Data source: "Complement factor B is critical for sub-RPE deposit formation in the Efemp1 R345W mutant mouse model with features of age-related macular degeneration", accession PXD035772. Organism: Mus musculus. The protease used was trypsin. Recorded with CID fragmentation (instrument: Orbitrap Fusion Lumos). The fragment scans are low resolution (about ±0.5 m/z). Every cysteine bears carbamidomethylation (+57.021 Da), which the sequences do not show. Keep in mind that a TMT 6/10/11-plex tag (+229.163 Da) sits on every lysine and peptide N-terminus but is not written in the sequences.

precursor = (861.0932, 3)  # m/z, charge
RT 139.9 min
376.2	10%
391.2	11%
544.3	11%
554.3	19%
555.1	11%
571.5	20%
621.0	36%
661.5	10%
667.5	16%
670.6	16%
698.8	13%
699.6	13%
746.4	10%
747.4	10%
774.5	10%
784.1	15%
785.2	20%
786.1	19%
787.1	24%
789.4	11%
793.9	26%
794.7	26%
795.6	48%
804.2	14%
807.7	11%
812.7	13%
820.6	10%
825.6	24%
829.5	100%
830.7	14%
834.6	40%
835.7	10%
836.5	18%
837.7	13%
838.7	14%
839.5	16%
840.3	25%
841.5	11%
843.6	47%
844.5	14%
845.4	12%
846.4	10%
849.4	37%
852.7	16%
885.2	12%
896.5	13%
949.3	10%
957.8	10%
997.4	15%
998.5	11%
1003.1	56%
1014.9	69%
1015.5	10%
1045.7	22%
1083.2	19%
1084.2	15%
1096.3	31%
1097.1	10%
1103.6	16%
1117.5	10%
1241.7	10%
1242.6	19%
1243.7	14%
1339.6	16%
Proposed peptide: SNLYETM[Oxidation]GVVGSTTTQLYTDR
Estimated probability: 90%
Formula: C107[13C]4H178N27[15N]O40S | Mass error: -0.1 ppm | Intensity explained: 35% | Protein match: Transforming growth factor-beta-induced protein ig-h3 (Tgfbi, P82198) | Species: Mus musculus | Measured neutral mass: 2580.258 Da
Annotated peaks: {"y3": 391.2, "y4": 554.3, "b9^2": 621.0, "b10-18^2": 661.5, "y5": 667.5, "b10^2": 670.6, "b13-18^2": 784.1, "y6": 795.6, "b14-18^2": 834.6, "b5": 836.5, "b14^2": 843.6, "b15-18^2": 885.2, "y7": 896.5, "b17^2": 1014.9, "b18^2": 1096.3, "y11": 1242.6, "y11 iso1": 1243.7}